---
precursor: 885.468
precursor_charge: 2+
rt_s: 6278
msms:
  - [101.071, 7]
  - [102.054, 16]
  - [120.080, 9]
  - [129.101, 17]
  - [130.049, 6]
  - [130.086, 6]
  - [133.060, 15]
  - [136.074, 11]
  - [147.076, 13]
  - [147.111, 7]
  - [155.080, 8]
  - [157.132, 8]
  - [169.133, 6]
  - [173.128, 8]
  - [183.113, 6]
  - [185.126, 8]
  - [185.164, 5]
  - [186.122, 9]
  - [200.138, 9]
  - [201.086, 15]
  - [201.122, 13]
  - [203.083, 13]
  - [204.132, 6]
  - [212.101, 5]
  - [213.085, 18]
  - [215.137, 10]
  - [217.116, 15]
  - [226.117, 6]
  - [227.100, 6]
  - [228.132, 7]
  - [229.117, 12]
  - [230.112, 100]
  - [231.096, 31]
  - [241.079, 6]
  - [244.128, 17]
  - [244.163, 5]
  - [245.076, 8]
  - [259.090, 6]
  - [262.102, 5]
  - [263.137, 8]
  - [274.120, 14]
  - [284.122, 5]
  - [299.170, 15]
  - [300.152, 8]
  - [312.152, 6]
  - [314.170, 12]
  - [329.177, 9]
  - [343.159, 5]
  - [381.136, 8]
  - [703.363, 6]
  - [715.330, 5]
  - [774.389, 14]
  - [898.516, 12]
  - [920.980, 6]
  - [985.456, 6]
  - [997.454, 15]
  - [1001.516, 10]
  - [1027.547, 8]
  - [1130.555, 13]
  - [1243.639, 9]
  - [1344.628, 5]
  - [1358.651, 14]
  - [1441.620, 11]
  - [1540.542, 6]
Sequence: ALNIDLENLAGGELAEK [0.90]
PTMs: none
Intensity explained: 22%
Bonds covered: 9 of 16
Protein match: Replication terminator protein (GXM18_17720, A0ABX6JAL7)
Position in protein: 2-18
Taxon: Blautia producta
Peaks accounted for: 147.111 y(1); 703.363 y(7); 774.389 y(8); 1001.516 y(10); 1130.555 y(11); 1243.639 y(12); 1358.651 y(13); 185.126 b(2); 299.170 b(3); 129.101 y(1)-H2O; 130.086 y(1)-NH3; 329.177 y(3)-H2O; 157.132 a(2); 102.054 imm. E

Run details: Sampled organism(s): Blautia producta ATCC 27340 = DSM 2950. These conditions combined YCFA or BHI medium, different pH values and supplements (yeast extract, short-chain fatty acids or LPS). Full proteomes and low-molecular-weight fractions (after acidic or basic depletion of large proteins) were analysed by bottom-up proteomics, and two conditions were also analysed by top-down proteomics. Cells were lysed by freeze-thaw in guanidine buffer. Large proteins were depleted by ACN precipitation with NaCl/TFA (acidic) or TEAB (basic). Samples were trypsin-digested for bottom-up C18 nanoLC-MS/MS (Q Exactive Plus, DDA HCD) or run intact by top-down C4 LC-FAIMS-MS/MS (Orbitrap Fusion Lumos). Sample conditions: strain: DSM 2950; genome: CP039126; material: cells; time: exponential phase; medium: YCFA; extract: low-molecular-weight fraction, basic depletion (ACN/TEAB). Protein cleavage by trypsin. MS/MS fragmentation: HCD.